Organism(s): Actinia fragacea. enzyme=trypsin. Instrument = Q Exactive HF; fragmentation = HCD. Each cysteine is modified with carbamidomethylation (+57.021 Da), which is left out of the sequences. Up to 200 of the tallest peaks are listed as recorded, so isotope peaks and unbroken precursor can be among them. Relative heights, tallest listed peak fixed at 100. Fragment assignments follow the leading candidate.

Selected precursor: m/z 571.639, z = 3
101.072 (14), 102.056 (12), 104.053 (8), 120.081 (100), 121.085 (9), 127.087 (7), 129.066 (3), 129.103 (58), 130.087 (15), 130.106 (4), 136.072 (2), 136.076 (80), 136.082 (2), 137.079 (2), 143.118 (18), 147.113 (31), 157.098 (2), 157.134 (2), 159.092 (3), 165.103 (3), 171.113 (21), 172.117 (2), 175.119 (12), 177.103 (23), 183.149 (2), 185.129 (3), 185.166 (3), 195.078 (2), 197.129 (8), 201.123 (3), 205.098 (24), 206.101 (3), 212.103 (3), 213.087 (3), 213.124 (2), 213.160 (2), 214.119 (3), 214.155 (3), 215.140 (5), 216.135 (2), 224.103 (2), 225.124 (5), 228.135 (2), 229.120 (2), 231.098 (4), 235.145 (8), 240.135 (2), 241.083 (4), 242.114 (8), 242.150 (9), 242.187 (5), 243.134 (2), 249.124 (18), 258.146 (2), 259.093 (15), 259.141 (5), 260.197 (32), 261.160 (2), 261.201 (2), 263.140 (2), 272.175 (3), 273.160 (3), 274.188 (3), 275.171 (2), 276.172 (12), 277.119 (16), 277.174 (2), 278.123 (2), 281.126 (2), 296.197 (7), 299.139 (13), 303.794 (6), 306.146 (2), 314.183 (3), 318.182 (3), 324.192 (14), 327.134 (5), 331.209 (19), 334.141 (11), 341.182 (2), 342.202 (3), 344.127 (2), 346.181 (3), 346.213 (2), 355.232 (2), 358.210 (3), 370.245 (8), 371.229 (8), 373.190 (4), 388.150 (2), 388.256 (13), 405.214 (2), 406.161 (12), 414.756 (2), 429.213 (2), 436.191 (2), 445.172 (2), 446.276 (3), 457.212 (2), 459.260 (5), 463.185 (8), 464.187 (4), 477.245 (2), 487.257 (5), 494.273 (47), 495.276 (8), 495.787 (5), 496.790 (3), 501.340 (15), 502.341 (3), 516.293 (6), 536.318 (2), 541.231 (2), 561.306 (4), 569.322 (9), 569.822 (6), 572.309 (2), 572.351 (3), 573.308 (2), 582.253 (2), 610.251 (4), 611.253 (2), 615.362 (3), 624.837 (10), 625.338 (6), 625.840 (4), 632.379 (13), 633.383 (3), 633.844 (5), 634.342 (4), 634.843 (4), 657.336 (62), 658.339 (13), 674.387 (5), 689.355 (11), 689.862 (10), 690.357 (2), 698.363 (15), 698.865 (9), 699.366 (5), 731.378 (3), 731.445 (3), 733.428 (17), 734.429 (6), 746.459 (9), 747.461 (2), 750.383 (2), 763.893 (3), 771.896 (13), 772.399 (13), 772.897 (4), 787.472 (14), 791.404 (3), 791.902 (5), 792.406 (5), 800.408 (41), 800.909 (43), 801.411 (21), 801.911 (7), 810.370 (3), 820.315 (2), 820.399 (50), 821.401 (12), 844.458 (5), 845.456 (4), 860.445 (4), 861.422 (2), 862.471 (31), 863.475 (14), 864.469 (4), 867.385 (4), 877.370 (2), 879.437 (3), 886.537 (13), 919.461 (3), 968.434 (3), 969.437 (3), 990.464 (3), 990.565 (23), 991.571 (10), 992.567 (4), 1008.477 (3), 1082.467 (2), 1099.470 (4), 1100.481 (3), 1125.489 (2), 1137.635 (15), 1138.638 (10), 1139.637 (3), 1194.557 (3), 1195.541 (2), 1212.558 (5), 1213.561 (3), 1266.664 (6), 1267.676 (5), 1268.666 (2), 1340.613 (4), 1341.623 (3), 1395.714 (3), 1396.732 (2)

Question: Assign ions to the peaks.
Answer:
ion	m/z
y1	147.113
y2	260.197
y3	388.256
y4	501.340
y5	632.379
y6	733.428
y7	862.471
y8	990.565
y8²⁺	495.787
y9	1137.635
y9²⁺	569.322
y10²⁺	633.844
y11	1395.714
y11²⁺	698.363
y12²⁺	771.896
y13²⁺	800.408
b2	171.113
b3	318.182
b10	1212.558
y1-H2O	129.103
y1-NH3	130.087
y2-H2O	242.187
y3-H2O	370.245
y3-NH3	371.229
y6-H2O²⁺	358.210
y7-H2O	844.458
y10-H2O²⁺	624.837
y11-H2O²⁺	689.355
y13-H2O²⁺	791.404
y13-NH3²⁺	791.902
b4-H2O	429.213
b10-H2O	1194.557
b10-NH3	1195.541
a2	143.118
internal-GFE	334.141
internal-TML	346.181
internal-LQL	355.232
internal-MLQ	373.190
internal-FEE-H2O	388.150
internal-EFK	405.214
internal-FEE	406.161
internal-GFEE	463.185
Imm-Q	101.072
Imm-E	102.056
Imm-M	104.053
Imm-F	120.081
Imm-F+i	121.085
y1-H2O+i	130.106
b2+i	172.117
y2+i	261.201
internal-GFEE+i	464.187
y4+i	502.341
y9²⁺+i	569.822
y10-H2O²⁺+i	625.338
y10-H2O²⁺+2i	625.840
y5+i	633.383
y10²⁺+i	634.342
y10²⁺+2i	634.843
y11-H2O²⁺+i	689.862
y11²⁺+i	698.865
y11²⁺+2i	699.366
y6+i	734.429
y12²⁺+i	772.399
y12²⁺+2i	772.897
y13-NH3²⁺+i	792.406
y13²⁺+i	800.909
y13²⁺+2i	801.411
y13²⁺+3i	801.911
y7-H2O+i	845.456
y7+i	863.475
y8+i	991.571
y8+2i	992.567
y9+i	1138.638
y9+2i	1139.637
b10+i	1213.561

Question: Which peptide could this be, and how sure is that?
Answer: LGFEEFKETMLQLK
Confidence in the match: near certain, 99%
Other contenders: none in contention

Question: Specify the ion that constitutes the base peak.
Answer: The peak at m/z 120.081 is Imm-F: the immonium ion of phenylalanine.

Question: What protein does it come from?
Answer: Calpain-B-like isoform X1 (LOC116292719, A0A6P8HTG6, Actinia tenebrosa), residues 564 to 577.

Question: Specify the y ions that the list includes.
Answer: y1, y2, y3, y4, y5, y6, y7, y8, y9, y10, y11, y12 and y13.

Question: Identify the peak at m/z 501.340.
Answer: The ion y4 accounts for m/z 501.340: the last 4 residues (LQLK), charge 1+.